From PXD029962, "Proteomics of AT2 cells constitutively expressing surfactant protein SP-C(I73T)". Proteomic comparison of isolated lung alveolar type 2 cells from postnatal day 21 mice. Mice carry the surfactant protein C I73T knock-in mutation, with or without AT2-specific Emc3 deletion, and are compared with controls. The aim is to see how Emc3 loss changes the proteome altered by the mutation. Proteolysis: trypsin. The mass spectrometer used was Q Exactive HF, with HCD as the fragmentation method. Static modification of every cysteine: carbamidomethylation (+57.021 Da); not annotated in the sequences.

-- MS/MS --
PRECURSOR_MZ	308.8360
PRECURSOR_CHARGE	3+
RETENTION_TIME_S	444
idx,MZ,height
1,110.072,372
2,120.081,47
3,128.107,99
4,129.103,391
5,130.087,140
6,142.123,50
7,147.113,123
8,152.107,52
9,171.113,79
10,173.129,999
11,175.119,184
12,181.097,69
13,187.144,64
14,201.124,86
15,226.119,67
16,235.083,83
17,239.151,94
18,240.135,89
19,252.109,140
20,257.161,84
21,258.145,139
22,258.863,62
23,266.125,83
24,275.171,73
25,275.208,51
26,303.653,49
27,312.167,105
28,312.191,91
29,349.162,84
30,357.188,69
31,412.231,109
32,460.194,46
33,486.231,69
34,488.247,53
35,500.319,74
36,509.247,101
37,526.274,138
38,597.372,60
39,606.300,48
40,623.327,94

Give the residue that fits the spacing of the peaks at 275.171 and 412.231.
It works out to 137.060, which fits histidine (H) (residue mass 137.059).

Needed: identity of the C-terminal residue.
K = lysine.

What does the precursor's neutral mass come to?
Result 923.486 Da; calc: (m/z − 1.00728) × 3.

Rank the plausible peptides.
SLTPNHQK (0.99)

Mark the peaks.
110.072 imm(H); 129.103 y1-H2O; 130.087 y1-NH3; 147.113 y1; 173.129 a2; 201.124 b2; 252.109 int. NH; 257.161 y2-H2O; 258.145 y2-NH3; 266.125 int. HQ; 275.171 y2; 303.653 y5-NH3^2; 312.167 y5^2; 312.191 int. LTP; 349.162 int. PNH; 412.231 y3; 509.247 y4-NH3; 526.274 y4; 606.300 y5-NH3; 623.327 y5